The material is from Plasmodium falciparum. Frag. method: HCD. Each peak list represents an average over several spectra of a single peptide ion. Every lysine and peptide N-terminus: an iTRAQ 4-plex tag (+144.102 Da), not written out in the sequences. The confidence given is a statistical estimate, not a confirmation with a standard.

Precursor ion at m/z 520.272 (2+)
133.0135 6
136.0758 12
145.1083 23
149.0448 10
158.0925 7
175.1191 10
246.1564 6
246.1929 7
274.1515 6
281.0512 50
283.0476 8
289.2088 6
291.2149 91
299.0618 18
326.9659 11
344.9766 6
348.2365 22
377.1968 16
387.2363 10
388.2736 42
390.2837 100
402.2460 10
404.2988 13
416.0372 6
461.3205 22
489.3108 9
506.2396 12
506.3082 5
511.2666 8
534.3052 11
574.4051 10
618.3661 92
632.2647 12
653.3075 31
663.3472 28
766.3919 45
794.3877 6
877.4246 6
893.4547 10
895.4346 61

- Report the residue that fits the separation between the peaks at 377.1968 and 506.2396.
  The spacing of 129.0428 matches glutamate (E), whose residue mass is 129.0426.

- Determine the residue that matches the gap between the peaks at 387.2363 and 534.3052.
  Subtraction gives 147.0689, which matches the residue mass of phenylalanine (F) (147.0684).

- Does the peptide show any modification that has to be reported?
  No modifications to list.

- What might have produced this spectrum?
  ELFEMAR
Conf.: 99%
Alternative assignments: none found

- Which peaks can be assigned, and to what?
  175.1191 is y1; 246.1564 is y2; 377.1968 is y3; 506.2396 is y4; 653.3075 is y5; 766.3919 is y6; 274.1515 is b1; 387.2363 is b2; 534.3052 is b3; 663.3472 is b4; 794.3877 is b5; 158.0925 is y1-NH3; 506.3082 is a3; 511.2666 is precursor-H2O++; 145.1083 is intact tag

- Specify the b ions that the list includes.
  b1, b2, b3, b4 and b5.